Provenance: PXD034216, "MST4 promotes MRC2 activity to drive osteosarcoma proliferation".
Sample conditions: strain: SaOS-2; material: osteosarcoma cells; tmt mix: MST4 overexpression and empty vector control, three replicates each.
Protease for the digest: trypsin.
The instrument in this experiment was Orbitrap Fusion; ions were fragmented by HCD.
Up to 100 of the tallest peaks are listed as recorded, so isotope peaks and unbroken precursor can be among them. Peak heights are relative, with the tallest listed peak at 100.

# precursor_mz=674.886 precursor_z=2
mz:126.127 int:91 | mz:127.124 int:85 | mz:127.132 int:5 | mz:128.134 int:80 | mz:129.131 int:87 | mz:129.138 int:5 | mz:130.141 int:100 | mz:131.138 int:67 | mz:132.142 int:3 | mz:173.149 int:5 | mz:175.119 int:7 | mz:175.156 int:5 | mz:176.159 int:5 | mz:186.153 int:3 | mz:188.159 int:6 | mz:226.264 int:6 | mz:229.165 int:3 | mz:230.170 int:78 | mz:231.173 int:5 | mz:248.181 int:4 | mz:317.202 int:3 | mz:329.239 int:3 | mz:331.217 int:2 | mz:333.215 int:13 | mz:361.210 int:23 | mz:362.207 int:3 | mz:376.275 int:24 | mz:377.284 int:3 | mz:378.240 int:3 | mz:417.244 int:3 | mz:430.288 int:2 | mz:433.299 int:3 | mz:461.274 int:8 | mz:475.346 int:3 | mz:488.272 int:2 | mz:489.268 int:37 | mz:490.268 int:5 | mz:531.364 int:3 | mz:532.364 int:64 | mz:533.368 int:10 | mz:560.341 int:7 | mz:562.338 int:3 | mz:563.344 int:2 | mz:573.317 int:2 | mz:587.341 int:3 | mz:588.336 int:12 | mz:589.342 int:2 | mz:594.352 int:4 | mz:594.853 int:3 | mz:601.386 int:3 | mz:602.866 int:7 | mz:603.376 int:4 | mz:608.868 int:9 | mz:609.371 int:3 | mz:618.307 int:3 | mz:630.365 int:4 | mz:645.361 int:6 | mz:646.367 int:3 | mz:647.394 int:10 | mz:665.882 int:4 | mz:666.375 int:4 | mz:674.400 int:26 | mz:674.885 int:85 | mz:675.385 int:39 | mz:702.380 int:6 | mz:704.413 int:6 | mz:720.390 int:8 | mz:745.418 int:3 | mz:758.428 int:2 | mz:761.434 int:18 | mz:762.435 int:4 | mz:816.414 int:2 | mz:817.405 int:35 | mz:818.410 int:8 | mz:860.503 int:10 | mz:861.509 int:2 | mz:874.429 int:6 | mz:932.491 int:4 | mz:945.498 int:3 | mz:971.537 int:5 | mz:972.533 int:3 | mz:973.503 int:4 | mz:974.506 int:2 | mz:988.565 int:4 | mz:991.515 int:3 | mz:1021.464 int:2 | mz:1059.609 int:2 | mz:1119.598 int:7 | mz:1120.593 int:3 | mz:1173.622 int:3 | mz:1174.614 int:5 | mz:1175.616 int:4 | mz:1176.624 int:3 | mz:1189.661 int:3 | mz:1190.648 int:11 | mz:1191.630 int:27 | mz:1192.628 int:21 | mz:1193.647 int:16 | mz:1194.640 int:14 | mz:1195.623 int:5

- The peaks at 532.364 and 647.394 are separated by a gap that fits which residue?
  The interval measures 115.030 and matches aspartate (D), residue mass 115.027.

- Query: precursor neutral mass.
  It comes to 1347.757 Da, via (m/z − 1.00728) × 2.

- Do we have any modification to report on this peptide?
  Yes, specifically a TMT 6/10/11-plex tag on the N-terminus and a TMT 6/10/11-plex tag on K9.

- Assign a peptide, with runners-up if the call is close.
  [TMT6plex]-MQVGGDGVK[TMT6plex]
Estimated confidence: 99%

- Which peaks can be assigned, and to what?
  y1 at 376.28 | y2 at 475.35 | y3 at 532.36 | y4 at 647.39 | y5 at 704.41 | y6 at 761.43 | y7 at 860.50 | y8 at 988.57 | b1 at 361.21 | b2 at 489.27 | b3 at 588.34 | b4 at 645.36 | b5 at 702.38 | b6 at 817.41 | b7 at 874.43 | b8 at 973.50 | y4-NH3 at 630.37 | y8-NH3 at 971.54 | a1 at 333.22 | a2 at 461.27 | a3 at 560.34 | a8 at 945.50 | p-H2O^2+ at 665.88 | p-NH3^2+ at 666.38 | p^2+ at 674.89 | intact tag at 230.17 | tag reporter at 126.13 | tag reporter at 127.12 | tag reporter at 127.13 | tag reporter at 128.13 | tag reporter at 129.13 | tag reporter at 129.14 | tag reporter at 130.14 | tag reporter at 131.14 | tag reporter M+1 at 132.14 | intact tag M+1 at 231.17 | b2 M+1 at 490.27 | y3 M+1 at 533.37 | b3 M+1 at 589.34 | b4 M+1 at 646.37 | p^2+ M+1 at 675.39 | y6 M+1 at 762.44 | b6 M+1 at 818.41 | y7 M+1 at 861.51 | y8-NH3 M+1 at 972.53 | b8 M+1 at 974.51